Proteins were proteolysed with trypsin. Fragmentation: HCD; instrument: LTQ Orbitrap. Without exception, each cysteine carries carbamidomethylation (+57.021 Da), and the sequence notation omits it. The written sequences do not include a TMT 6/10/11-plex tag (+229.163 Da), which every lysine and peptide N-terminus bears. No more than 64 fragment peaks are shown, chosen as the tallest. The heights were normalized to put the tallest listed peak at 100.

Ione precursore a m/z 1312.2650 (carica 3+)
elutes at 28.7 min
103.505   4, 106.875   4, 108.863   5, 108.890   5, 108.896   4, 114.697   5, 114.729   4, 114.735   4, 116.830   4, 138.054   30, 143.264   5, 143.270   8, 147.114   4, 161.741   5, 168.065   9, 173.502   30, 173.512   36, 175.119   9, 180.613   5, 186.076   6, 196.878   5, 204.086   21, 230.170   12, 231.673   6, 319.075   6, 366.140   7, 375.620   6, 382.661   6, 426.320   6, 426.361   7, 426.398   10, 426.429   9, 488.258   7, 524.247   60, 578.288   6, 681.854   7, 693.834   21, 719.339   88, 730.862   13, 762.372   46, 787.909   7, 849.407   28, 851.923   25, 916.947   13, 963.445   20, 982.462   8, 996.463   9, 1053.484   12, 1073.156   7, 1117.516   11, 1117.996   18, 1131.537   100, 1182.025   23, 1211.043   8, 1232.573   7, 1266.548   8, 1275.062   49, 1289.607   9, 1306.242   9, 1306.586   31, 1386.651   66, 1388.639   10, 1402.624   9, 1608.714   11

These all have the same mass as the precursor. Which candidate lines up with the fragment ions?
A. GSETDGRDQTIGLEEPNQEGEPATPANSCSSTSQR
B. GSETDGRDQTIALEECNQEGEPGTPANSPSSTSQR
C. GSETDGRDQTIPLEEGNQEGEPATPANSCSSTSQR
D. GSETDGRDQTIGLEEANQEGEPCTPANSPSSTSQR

Answer: B
A count of matched b and y ions gives 5 for A, 21 for B, 5 for C and 11 for D.

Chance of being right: 0.99
Explained peaks: 175.119 (y1), 578.288 (y5), 762.372 (y7), 849.407 (y8), 963.445 (y9), 1131.537 (y11), 1232.573 (y12), 1289.607 (y13), 1386.651 (y14), 693.834 (y14++), 1608.714 (y30++), 719.339 (b5), 524.247 (b8++), 730.862 (b12++), 851.923 (b14++), 996.463 (b16++), 1053.484 (b17++), 1117.516 (b18++), 1182.025 (b19++), 1275.062 (b21++), 1402.624 (b24++), 1266.548 (b21-NH3++), 1306.242 (precursor-H2O+++), 1306.586 (precursor-NH3+++), 230.170 (tag ion)